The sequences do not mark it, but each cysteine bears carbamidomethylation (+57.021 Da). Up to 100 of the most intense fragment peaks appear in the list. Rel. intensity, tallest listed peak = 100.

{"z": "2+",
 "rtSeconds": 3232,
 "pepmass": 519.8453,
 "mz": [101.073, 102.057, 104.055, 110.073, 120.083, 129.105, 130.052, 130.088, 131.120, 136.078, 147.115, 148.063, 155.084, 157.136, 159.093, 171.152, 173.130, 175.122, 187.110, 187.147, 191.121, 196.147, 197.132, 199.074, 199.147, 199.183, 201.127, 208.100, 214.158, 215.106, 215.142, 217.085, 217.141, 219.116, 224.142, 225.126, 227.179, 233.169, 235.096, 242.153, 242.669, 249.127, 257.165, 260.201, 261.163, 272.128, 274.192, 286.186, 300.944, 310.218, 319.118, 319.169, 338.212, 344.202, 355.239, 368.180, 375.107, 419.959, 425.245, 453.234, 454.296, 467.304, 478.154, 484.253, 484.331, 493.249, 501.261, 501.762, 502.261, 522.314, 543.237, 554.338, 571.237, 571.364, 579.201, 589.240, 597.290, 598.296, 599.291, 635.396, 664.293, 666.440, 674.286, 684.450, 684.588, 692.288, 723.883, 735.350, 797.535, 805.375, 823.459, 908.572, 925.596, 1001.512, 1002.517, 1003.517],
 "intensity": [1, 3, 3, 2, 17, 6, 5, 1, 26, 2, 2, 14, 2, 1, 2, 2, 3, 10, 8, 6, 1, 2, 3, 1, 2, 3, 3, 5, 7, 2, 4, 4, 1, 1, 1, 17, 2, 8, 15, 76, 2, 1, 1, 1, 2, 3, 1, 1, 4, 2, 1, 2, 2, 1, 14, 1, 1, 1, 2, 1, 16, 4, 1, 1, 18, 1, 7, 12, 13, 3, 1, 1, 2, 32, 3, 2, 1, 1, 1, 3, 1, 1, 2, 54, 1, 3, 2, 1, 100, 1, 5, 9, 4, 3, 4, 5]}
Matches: {"IQILSPLVR": 0.99}
Molecular formula: C48H87N13O12
Calculated monoisotopic mass: 1037.6597 Da
Matched intensity: 61%
Source protein: UvrABC system protein A (uvrA, A0A2X0SCH9)
Stretches of unproven order: P6-L7
Ions assigned: {"797.535": "y7", "242.153": "b2", "684.450": "y6", "571.364": "y5", "484.331": "y4", "225.126": "b2-NH3", "454.296": "y8-H2O²⁺", "355.239": "b3", "175.122": "y1", "908.572": "y8-NH3", "214.158": "a2", "925.596": "y8", "467.304": "y4-NH3", "199.183": "IL-CO internal", "201.127": "LS internal", "173.130": "LS-CO internal", "338.212": "b3-NH3", "242.669": "y4²⁺", "227.179": "IL internal", "310.218": "PLV internal", "101.073": "imm Q", "224.142": "b2-H2O", "554.338": "y5-NH3", "274.192": "y2", "286.186": "y5²⁺", "666.440": "y6-H2O", "257.165": "y2-NH3"}

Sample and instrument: Experimental condition: material: bacterial cells; medium: meat simulation medium; time: exponential growth phase. Digestion: trypsin. Acquisition: HCD on Q Exactive HF-X.